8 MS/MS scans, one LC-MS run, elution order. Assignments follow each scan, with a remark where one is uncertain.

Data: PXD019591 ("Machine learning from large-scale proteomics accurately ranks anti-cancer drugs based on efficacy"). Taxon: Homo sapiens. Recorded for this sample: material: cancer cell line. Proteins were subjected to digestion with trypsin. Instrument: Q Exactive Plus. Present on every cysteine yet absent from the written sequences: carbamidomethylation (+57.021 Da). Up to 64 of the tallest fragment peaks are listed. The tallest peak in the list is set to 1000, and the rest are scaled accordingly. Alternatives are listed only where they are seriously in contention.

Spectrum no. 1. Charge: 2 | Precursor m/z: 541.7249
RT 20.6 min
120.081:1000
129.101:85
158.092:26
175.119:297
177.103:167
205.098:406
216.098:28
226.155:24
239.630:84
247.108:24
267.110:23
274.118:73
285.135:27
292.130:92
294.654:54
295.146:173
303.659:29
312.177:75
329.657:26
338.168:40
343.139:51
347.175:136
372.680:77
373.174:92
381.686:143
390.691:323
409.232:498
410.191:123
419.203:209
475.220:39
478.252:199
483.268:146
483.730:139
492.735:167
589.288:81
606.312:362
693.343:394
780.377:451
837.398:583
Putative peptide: FGSSQS[Phospho]PHR (prob. 0.99)
Modifications: phosphorylation on S6
Theoretical neutral mass: 1081.4342 Da
Measured neutral mass: 1081.435 Da
Annotation:
m/z 120.08: imm(F)
m/z 158.09: y_1-NH3
m/z 175.12: y_1
m/z 177.10: a_2
m/z 205.10: b_2
m/z 216.10: SQ internal
m/z 239.63: y_4-H3PO4^2
m/z 274.12: b_3-H2O
m/z 292.13: b_3
m/z 303.66: y_5-H3PO4^2
m/z 312.18: y_2
m/z 347.18: y_6-H3PO4^2
m/z 390.69: y_7-H3PO4^2
m/z 409.23: y_3
m/z 419.20: y_8-H3PO4^2
m/z 478.25: y_4-H3PO4
m/z 492.74: p-H3PO4^2
m/z 606.31: y_5-H3PO4
m/z 693.34: y_6-H3PO4
m/z 780.38: y_7-H3PO4
m/z 837.40: y_8-H3PO4

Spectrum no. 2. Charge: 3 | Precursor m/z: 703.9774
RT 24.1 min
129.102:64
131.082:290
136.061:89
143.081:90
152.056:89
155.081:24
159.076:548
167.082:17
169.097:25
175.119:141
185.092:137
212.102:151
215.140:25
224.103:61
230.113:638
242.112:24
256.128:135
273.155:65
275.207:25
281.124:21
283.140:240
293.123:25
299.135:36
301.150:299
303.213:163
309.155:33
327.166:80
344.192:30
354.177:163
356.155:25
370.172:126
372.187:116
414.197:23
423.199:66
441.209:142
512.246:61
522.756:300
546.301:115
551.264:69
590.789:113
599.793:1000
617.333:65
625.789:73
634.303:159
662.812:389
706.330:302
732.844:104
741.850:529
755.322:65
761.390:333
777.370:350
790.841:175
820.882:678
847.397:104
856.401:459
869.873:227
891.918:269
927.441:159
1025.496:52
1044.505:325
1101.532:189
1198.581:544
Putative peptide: SAAAASAASGS[Phospho]PGPGEGSAGGEKR (prob. 0.98)
Modifications: phosphorylation on S11
Theoretical neutral mass: 2108.9124 Da
Measured neutral mass: 2108.910 Da
Annotation:
m/z 131.08: a_2
m/z 143.08: AA internal
m/z 155.08: PG internal
m/z 159.08: b_2
m/z 175.12: y_1
m/z 212.10: b_3-H2O
m/z 230.11: b_3
m/z 273.16: a_4
m/z 283.14: b_4-H2O
m/z 301.15: b_4
m/z 303.21: y_2
m/z 309.16: PGPG internal
m/z 344.19: a_5
m/z 354.18: b_5-H2O
m/z 372.19: b_5
m/z 441.21: b_6-H2O
m/z 512.25: b_7-H2O
m/z 522.76: y_11^2
m/z 546.30: y_5
m/z 551.26: y_12^2
m/z 590.79: y_13-H2O^2
m/z 599.79: y_13^2
m/z 617.33: y_6
m/z 634.30: y_14-H3PO4^2
m/z 662.81: y_15-H3PO4^2
m/z 706.33: y_16-H3PO4^2
m/z 741.85: y_17-H3PO4^2
m/z 755.32: y_16^2
m/z 761.39: y_8
m/z 777.37: y_18-H3PO4^2
m/z 790.84: y_17^2
m/z 820.88: y_19-H3PO4^2
m/z 856.40: y_20-H3PO4^2
m/z 869.87: y_19^2
m/z 891.92: y_21-H3PO4^2
m/z 927.44: y_22-H3PO4^2
m/z 1044.51: y_11
m/z 1101.53: y_12
m/z 1198.58: y_13

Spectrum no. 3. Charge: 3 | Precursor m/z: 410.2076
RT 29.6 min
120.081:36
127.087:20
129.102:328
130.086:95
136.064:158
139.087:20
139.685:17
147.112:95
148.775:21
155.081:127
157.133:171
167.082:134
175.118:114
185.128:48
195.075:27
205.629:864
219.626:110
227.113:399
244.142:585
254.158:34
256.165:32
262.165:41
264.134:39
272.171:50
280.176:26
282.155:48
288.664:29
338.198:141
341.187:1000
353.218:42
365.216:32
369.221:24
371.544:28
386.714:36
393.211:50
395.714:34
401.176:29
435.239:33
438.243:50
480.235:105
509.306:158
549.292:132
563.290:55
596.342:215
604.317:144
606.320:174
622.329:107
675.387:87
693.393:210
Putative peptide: SRPPPSVS[Phospho]PPK (prob. 0.99)
Modifications: phosphorylation on S8
Theoretical neutral mass: 1227.6013 Da
Measured neutral mass: 1227.601 Da
Annotation:
m/z 129.10: y_1-H2O
m/z 130.09: y_1-NH3
m/z 147.11: y_1
m/z 219.63: b_4^2
m/z 227.11: b_2-NH3
m/z 244.14: b_2
m/z 254.16: RP internal
m/z 341.19: b_3
m/z 395.71: b_8-H3PO4^2
m/z 438.24: b_4
m/z 509.31: y_5-H3PO4
m/z 596.34: y_6-H3PO4
m/z 604.32: b_6-H2O
m/z 622.33: b_6
m/z 693.39: y_7-H3PO4

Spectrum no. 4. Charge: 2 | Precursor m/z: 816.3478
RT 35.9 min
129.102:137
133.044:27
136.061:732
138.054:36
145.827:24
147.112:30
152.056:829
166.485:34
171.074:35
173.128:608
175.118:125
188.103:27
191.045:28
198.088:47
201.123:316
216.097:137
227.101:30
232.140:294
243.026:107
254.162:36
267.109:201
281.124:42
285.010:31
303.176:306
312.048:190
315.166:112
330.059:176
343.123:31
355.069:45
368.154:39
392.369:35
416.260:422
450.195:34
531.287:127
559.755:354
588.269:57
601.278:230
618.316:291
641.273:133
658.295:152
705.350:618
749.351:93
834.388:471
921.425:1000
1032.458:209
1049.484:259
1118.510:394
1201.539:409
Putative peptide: SLNTS[Phospho]QSESSDLAGR (prob. 0.98)
Modifications: phosphorylation on S5
Theoretical neutral mass: 1630.6836 Da
Measured neutral mass: 1630.681 Da
Annotation:
m/z 173.13: a_2
m/z 175.12: y_1
m/z 188.10: NT-CO internal
m/z 198.09: NT-H2O internal
m/z 201.12: b_2
m/z 216.10: NT internal
m/z 232.14: y_2
m/z 303.18: y_3
m/z 315.17: b_3
m/z 416.26: y_4
m/z 531.29: y_5
m/z 559.76: y_11-H3PO4^2
m/z 618.32: y_6
m/z 705.35: y_7
m/z 834.39: y_8
m/z 921.43: y_9
m/z 1032.46: y_10-NH3
m/z 1049.48: y_10
m/z 1118.51: y_11-H3PO4

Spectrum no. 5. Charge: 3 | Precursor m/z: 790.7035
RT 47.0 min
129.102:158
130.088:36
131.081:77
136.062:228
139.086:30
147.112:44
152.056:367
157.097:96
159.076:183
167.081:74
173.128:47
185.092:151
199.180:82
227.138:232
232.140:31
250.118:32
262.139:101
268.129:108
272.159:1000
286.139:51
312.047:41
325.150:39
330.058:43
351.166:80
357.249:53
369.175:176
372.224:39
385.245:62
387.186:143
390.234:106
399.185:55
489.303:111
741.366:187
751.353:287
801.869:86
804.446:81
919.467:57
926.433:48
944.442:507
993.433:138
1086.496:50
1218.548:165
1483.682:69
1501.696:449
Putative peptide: SAIIPSTTPSVDS[Phospho]DDESVVKDK (prob. 0.80); or SAIIPSTTPS[Phospho]VDSDDESVVKDK (prob. 0.20)
Measured neutral mass: 2369.089 Da
Annotation, taking the likeliest candidate:
m/z 129.10: y_1-H2O
m/z 130.09: y_1-NH3
m/z 131.08: a_2
m/z 147.11: y_1
m/z 157.10: PS-CO internal
m/z 159.08: b_2
m/z 167.08: PS-H2O internal
m/z 185.09: PS internal
m/z 262.14: y_2
m/z 268.13: PST-H2O internal
m/z 272.16: b_3
m/z 286.14: PST internal
m/z 357.25: a_4
m/z 372.22: y_3-H2O
m/z 385.25: b_4
m/z 387.19: PSTT internal
m/z 390.23: y_3
m/z 399.19: PSVD internal
m/z 489.30: y_4
m/z 751.35: y_14-H3PO4^2
m/z 801.87: y_15-H3PO4^2
m/z 804.45: y_7
m/z 919.47: y_8
m/z 944.44: y_18-H3PO4^2
m/z 993.43: y_18^2
m/z 1218.55: y_11-H3PO4
m/z 1501.70: y_14-H3PO4

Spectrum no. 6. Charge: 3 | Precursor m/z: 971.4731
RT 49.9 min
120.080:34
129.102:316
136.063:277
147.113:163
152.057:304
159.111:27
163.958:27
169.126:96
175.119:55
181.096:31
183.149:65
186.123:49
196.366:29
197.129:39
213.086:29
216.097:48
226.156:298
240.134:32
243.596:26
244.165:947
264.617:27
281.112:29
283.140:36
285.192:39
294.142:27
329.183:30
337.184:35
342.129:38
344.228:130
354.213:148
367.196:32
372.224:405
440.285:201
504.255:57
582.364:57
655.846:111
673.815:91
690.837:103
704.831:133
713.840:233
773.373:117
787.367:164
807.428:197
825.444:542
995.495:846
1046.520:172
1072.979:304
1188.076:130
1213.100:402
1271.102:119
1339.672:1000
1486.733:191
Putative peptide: KGSVPLSSS[Phospho]PPATHFPDETEITNPVPK (prob. 0.55); or KGSVPLS[Phospho]SSPPATHFPDETEITNPVPK (prob. 0.20); or KGSVPLSS[Phospho]SPPATHFPDETEITNPVPK (prob. 0.10)
Measured neutral mass: 2911.397 Da
Annotation, taking the likeliest candidate:
m/z 120.08: imm(F)
m/z 129.10: y_1-H2O
m/z 147.11: y_1
m/z 186.12: b_2
m/z 197.13: VP internal
m/z 213.09: PD internal
m/z 216.10: TN internal
m/z 226.16: y_2-H2O
m/z 244.17: y_2
m/z 329.18: ITN internal
m/z 342.13: PDE internal
m/z 344.23: a_4
m/z 354.21: b_4-H2O
m/z 367.20: PPAT internal
m/z 372.22: b_4
m/z 440.29: y_4
m/z 504.26: PPATH internal
m/z 582.36: b_6
m/z 704.83: b_14-H2O^2
m/z 713.84: b_14^2
m/z 787.37: b_15^2
m/z 825.44: b_9-H3PO4
m/z 995.50: y_18^2
m/z 1072.98: b_20^2
m/z 1188.08: b_23-H3PO4^2
m/z 1271.10: y_23^2
m/z 1339.67: y_12
m/z 1486.73: y_13

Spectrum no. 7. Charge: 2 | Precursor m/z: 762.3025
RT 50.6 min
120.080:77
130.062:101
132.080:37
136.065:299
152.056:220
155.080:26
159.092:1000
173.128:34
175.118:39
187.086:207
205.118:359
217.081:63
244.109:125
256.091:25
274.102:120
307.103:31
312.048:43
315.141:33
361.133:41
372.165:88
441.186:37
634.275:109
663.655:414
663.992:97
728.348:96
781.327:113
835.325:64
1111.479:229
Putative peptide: AGWGS[Phospho]PCHLSGESV (prob. 0.90)
Modifications: phosphorylation on S5
Theoretical neutral mass: 1522.5912 Da
Measured neutral mass: 1522.590 Da
Annotation:
m/z 159.09: imm(W)
m/z 205.12: y_2
m/z 217.08: ES internal
m/z 244.11: GW internal
m/z 256.09: SGE-H2O internal
m/z 274.10: SGE internal
m/z 315.14: b_3
m/z 361.13: SGES internal
m/z 372.17: b_4
m/z 441.19: b_5-H3PO4
m/z 728.35: y_7
m/z 835.33: b_8-H3PO4
m/z 1111.48: y_11-H3PO4

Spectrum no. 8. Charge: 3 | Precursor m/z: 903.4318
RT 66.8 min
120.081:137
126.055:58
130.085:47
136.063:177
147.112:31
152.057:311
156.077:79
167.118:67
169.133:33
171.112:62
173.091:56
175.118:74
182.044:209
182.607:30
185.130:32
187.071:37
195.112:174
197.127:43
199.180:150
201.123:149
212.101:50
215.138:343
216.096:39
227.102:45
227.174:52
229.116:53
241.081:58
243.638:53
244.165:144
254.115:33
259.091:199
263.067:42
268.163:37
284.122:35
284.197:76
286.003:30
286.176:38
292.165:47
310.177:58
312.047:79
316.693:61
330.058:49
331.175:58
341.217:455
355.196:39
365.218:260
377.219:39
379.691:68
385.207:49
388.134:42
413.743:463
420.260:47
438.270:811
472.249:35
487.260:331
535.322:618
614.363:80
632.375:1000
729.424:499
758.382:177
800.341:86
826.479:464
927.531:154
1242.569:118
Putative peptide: LLGVDLGS[Phospho]MDEEEEIATPPPPPPPK (prob. 0.85); or another sequence or form (prob. 0.15)
Modifications: phosphorylation on S8
Theoretical neutral mass: 2707.2704 Da
Measured neutral mass: 2707.274 Da
Annotation:
m/z 130.09: y_1-NH3
m/z 147.11: y_1
m/z 167.12: PP-CO internal
m/z 171.11: y_3^2
m/z 173.09: AT internal
m/z 185.13: IA internal
m/z 195.11: PP internal
m/z 199.18: a_2
m/z 201.12: DL-CO internal
m/z 227.17: b_2
m/z 229.12: DL internal
m/z 241.08: EE-H2O internal
m/z 244.17: y_2
m/z 259.09: EE internal
m/z 268.16: y_5^2
m/z 284.20: b_3
m/z 286.18: IAT internal
m/z 292.17: PPP internal
m/z 316.69: y_6^2
m/z 341.22: y_3
m/z 365.22: y_7^2
m/z 385.21: LGVD internal
m/z 388.13: EEE internal
m/z 413.74: y_8^2
m/z 420.26: y_4-H2O
m/z 438.27: y_4
m/z 535.32: y_5
m/z 632.38: y_6
m/z 729.42: y_7
m/z 826.48: y_8
m/z 927.53: y_9